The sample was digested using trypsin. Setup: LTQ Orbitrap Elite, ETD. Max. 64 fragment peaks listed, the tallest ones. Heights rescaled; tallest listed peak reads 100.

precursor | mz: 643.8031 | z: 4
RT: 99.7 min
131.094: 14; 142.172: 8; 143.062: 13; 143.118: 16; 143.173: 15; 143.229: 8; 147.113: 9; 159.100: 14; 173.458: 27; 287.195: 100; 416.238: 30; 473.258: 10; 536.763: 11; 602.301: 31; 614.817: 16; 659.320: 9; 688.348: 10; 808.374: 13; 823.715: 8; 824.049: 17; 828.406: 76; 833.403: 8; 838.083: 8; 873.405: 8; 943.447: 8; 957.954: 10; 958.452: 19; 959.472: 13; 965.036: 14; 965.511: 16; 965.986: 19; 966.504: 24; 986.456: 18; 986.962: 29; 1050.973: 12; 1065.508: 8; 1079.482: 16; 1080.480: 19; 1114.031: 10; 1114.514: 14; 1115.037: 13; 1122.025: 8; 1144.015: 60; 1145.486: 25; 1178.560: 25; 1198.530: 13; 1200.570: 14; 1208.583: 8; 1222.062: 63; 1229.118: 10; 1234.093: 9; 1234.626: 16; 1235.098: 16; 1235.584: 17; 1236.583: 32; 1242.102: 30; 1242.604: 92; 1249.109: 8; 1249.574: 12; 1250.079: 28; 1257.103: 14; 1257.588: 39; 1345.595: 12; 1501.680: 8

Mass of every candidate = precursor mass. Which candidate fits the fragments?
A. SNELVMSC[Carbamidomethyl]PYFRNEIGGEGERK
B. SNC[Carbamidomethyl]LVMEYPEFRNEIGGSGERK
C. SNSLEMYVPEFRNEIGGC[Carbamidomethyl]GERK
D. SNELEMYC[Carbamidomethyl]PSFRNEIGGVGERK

Selected: A, SNELVMSC[Carbamidomethyl]PYFRNEIGGEGERK.

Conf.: confident
Peak labels: 287.195 is z(2) | 1222.062 is c(21)++ | 1144.015 is c(20)++ | 602.301 is z(5) | 416.238 is z(3) | 986.962 is c(17)++ isotope | 958.452 is z(9) | 986.456 is c(17)++ | 824.049 is z(21)+++ isotope | 1079.482 is c(19)++ | 614.817 is z(11)++ | 1235.098 is z(21)++ | 131.094 is z(1) | 1198.530 is c(10) | 808.374 is c(13)++ | 1345.595 is c(11) | 1050.973 is c(18)++ | 536.763 is z(10)++ | 473.258 is z(4) | 688.348 is z(12)++ | 957.954 is c(16)++ | 147.113 is y(1) | 659.320 is z(6) | 823.715 is z(21)+++ | 1501.680 is c(12)